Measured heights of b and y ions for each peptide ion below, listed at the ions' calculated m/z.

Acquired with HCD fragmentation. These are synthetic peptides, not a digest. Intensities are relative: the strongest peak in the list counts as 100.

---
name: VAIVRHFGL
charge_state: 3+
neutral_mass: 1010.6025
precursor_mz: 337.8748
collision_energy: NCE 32
mz: [132.10, 171.11, 189.12, 284.20, 336.19, 364.71, 421.26, 456.77, 473.25, 539.37, 629.35, 676.43, 728.42, 841.50]
int: [25, 13, 24, 3, 6, 10, 9, 5, 18, 5, 34, 3, 100, 9]
annotation: ["y1", "b2", "y2", "b3", "y3", "y6++", "y7++", "y8++", "y4", "b5", "y5", "b6", "y6", "y7"]

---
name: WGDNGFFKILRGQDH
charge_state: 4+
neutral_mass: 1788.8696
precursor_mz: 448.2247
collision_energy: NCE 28
mz: [156.08, 244.11, 271.10, 306.65, 322.85, 359.14, 363.19, 371.88, 419.73, 420.90, 439.91, 477.92, 483.78, 516.26, 533.26, 535.27, 557.31, 612.28, 630.85, 659.36, 716.38, 725.37, 838.45, 966.55]
int: [26, 2, 2, 2, 2, 1, 7, 9, 30, 3, 8, 27, 29, 16, 2, 100, 45, 2, 9, 18, 11, 10, 5, 1]
annotation: ["y1", "b2", "y2", "y5++", "y8+++", "b3", "y6++", "y9+++", "y7++", "y10+++", "y11+++", "y12+++", "y8++", "y13+++", "b9++", "y14+++", "y9++", "y5", "y10++", "y11++", "y12++", "y6", "y7", "y8"]

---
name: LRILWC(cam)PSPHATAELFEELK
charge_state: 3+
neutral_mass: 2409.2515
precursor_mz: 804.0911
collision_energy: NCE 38
mz: [147.11, 260.20, 270.19, 341.72, 383.28, 389.24, 421.74, 496.36, 518.28, 562.31, 630.84, 644.33, 665.35, 666.36, 682.44, 716.88, 752.40, 778.43, 816.92, 842.47, 873.46, 907.48, 947.00, 978.51, 1011.52, 1026.56, 1079.56, 1150.60, 1260.67, 1287.66]
int: [72, 55, 21, 5, 4, 14, 18, 37, 16, 7, 58, 4, 18, 47, 70, 44, 34, 6, 100, 70, 29, 6, 7, 12, 6, 85, 15, 19, 12, 5]
annotation: ["y1", "y2", "b2", "b5++", "b3", "y3", "b6++", "b4", "y4", "b9++", "b10++", "y11++", "y5", "b11++", "b5", "b12++", "b13++", "y6", "b14++", "b6", "b15++", "y7", "b16++", "y8", "b17++", "b8", "y9", "y10", "b10", "y11"]

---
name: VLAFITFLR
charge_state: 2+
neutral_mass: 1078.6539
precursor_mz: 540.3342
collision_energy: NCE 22
mz: [175.12, 213.16, 284.20, 288.20, 325.21, 398.74, 431.27, 434.26, 435.27, 490.80, 536.32, 544.35, 649.40, 796.47, 867.51, 980.59]
int: [2, 51, 23, 2, 1, 2, 9, 4, 5, 5, 25, 5, 25, 34, 100, 7]
annotation: ["y1", "b2", "b3", "y2", "y5++", "y6++", "b4", "y7++", "y3", "y8++", "y4", "b5", "y5", "y6", "y7", "y8"]

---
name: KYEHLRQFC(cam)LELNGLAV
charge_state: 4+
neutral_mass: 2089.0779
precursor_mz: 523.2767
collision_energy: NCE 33
mz: [118.09, 189.12, 292.17, 421.21, 421.54, 459.24, 502.25, 539.95, 551.79, 577.96, 596.97, 631.81, 688.35, 752.87, 809.41, 866.44, 894.95, 951.49]
int: [71, 57, 2, 3, 6, 4, 21, 4, 4, 9, 55, 16, 29, 83, 46, 13, 100, 3]
annotation: ["y1", "y2", "b2", "b3", "b9+++", "b10+++", "b11+++", "b12+++", "b8++", "b13+++", "b14+++", "b9++", "b10++", "b11++", "b12++", "b13++", "b14++", "b15++"]

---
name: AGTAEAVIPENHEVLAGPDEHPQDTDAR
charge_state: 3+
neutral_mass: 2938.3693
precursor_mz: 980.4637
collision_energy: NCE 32
mz: [175.12, 230.11, 246.16, 301.15, 361.18, 401.69, 430.19, 462.23, 470.22, 501.23, 534.74, 577.26, 600.30, 640.78, 669.29, 705.32, 713.38, 761.35, 802.37, 810.88, 875.41, 939.43, 943.93, 1000.96, 1000.98, 1068.47, 1114.00, 1170.55, 1220.08, 1255.60, 1280.55, 1337.57, 1408.61, 1521.69, 1620.76, 1749.80]
int: [15, 20, 100, 18, 4, 4, 19, 33, 5, 33, 5, 7, 42, 4, 8, 9, 12, 6, 89, 5, 5, 22, 4, 9, 9, 24, 80, 25, 8, 13, 16, 41, 27, 17, 8, 5]
annotation: ["y1", "b3", "y2", "b4", "y3", "y7++", "b5", "y4", "y8++", "b6", "y9++", "y5", "b7", "y11++", "y12++", "y6", "b8", "y14++", "y7", "y15++", "y16++", "y8", "y17++", "y18++", "b20++", "y9", "y20++", "y21++", "y22++", "y23++", "y11", "y12", "y13", "y14", "y15", "y16"]

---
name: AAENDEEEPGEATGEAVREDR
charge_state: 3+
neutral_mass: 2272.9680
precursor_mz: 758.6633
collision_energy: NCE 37
mz: [143.08, 175.12, 272.12, 290.15, 373.20, 419.19, 516.76, 552.28, 616.80, 645.31, 693.83, 745.40, 758.36, 822.88, 992.92, 1001.93]
int: [3, 28, 8, 14, 3, 3, 4, 15, 4, 9, 100, 2, 51, 22, 4, 8]
annotation: ["b2", "y1", "b3", "y2", "y6++", "y3", "y9++", "y10++", "y11++", "y12++", "y13++", "y6", "y14++", "y15++", "b19++", "y18++"]

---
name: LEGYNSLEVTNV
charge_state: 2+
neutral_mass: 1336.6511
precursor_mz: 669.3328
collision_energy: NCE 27
mz: [118.09, 232.13, 243.13, 300.16, 333.18, 432.25, 561.29, 577.26, 664.29, 777.38, 906.42, 1005.49, 1106.54, 1220.58]
int: [16, 100, 41, 16, 57, 16, 8, 14, 24, 30, 89, 36, 15, 7]
annotation: ["y1", "y2", "b2", "b3", "y3", "y4", "y5", "b5", "b6", "b7", "b8", "b9", "b10", "b11"]